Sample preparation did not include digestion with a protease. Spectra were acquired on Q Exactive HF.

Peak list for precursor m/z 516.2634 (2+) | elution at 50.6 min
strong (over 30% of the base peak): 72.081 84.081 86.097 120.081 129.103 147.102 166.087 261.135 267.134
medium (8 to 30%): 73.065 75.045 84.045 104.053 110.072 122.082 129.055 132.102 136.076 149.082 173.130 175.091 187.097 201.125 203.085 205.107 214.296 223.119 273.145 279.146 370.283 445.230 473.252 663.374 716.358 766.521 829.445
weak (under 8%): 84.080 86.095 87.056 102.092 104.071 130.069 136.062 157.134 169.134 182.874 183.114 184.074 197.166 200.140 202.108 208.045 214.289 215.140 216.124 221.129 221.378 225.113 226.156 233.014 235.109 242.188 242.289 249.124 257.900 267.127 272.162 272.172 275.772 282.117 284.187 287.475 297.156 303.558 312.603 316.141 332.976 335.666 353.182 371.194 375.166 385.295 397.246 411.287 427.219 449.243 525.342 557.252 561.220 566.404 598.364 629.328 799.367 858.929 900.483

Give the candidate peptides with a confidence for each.
MAISERPDL (prob. 0.95)

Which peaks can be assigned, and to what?
immonium E-H2O 84.045
immonium L/I 86.097
immonium M 104.053
y1 132.102
a2 175.091
b2 203.085
y5 629.328
y6 716.358
y7 829.445
y8 900.483

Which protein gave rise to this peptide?
RRP12-like protein (RRP12, Q5JTH9, Homo sapiens), residues 649 to 657.

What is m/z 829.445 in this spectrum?
The annotation at m/z 829.445 is y7, which stands for the last 7 residues (ISERPDL), charge 1+.